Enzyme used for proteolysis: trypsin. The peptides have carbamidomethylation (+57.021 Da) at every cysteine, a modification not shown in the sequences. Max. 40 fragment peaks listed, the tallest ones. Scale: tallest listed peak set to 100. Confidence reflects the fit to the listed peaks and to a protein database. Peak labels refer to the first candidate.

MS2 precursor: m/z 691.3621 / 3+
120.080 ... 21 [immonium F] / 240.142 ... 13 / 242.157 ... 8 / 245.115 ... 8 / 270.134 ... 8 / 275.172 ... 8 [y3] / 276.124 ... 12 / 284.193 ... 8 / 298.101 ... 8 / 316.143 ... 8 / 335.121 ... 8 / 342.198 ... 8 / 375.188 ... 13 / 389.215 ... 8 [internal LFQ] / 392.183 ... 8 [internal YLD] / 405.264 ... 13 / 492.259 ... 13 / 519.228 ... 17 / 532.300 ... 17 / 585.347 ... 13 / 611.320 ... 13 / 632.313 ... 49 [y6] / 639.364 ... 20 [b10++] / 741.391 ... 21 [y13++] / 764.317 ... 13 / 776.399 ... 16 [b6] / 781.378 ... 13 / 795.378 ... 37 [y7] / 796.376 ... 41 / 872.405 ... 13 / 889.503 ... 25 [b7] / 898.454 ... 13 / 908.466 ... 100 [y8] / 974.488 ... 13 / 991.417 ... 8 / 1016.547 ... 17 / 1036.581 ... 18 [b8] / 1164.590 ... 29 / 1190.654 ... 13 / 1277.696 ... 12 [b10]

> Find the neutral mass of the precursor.
Using (m/z − 1.00728) × 3, the mass is 2071.064 Da.

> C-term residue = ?
Lysine (K)

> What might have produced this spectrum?
* KYLWQGLFQLYLDEAGK - 99%

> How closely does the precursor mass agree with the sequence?
The m/z calculates to 691.3666, so the error is -6.5 ppm.

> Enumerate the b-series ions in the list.
b6, b7, b8 and b10.

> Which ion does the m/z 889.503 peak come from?
The peak at m/z 889.503 is the ion b7, which here means the first 7 residues (KYLWQGL), charge 1+.